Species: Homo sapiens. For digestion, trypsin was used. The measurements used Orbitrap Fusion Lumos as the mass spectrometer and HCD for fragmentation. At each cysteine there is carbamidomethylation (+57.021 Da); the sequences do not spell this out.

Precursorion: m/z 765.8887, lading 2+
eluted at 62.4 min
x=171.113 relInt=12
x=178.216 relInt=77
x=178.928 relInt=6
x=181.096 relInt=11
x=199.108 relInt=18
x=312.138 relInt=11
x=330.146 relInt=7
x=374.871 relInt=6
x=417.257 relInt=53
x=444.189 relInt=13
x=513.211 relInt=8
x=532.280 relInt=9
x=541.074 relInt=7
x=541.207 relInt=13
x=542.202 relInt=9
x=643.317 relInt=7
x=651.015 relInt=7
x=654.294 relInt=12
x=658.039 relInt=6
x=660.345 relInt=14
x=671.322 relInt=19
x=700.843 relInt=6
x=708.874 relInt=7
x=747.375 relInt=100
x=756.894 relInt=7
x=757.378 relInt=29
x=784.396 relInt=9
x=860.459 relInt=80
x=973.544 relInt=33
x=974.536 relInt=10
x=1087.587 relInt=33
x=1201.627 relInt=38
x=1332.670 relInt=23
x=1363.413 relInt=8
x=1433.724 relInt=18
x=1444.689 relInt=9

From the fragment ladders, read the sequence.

The precursor at m/z 765.8887, charge 2+, has a neutral mass of 1529.763 Da.

In the y series, reading runs from the C-terminus and begins at water plus a proton (19.018):
y ion 417.257: +398.239 = a gap, left open
y ion 532.280: +115.023 = D
y ion 660.345: +128.065 = Q
y ion 747.375: +87.030 = S
y ion 860.459: +113.084 = L/I
y ion 973.544: +113.085 = L/I
y ion 1087.587: +114.043 = N
y ion 1201.627: +114.040 = N
y ion 1332.670: +131.043 = M
y ion 1433.724: +101.054 = T
From the end of the y ladder to the whole peptide (MH+): 97.05 = P

We read the b series from the N-terminus, starting from a proton (1.007):
b2 199.108: +198.101 = maybe P + T; order not shown
b3 330.146: +131.038 = M
b4 444.189: +114.043 = N
b6 671.322: +227.133 = maybe A + R, or L/I + N, or Q + V; order not shown
b7 784.396: +113.074 = L/I

The steps fix PTMNNLLSQD[398.239 Da], where a mass stands for residues that they leave open. L stands for leucine or isoleucine, which have the same mass.

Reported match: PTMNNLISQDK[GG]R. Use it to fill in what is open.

398.239: K[GG]R, 398.239 by calculation
Peptide mass: 1529.762 Da (calculated).

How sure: 99%
Ion assignments: 417.26 y2 +K[GG]R, 532.28 y3 +D, 660.35 y4 +Q, 747.38 y5 +S, 860.46 y6 +I, 973.54 y7 +L, 1087.59 y8 +N, 1201.63 y9 +N, 1332.67 y10 +M, 1433.72 y11 +T, 199.11 b2 +PT, 330.15 b3 +M, 444.19 b4 +N, 671.32 b6 +NL, 784.40 b7 +I, 643.32 y4-NH3, 181.10 b2-H2O, 312.14 b3-H2O, 541.21 b5-NH3, 654.29 b6-NH3, 171.11 a2, 756.89 precursor-H2O++, 757.38 precursor-NH3++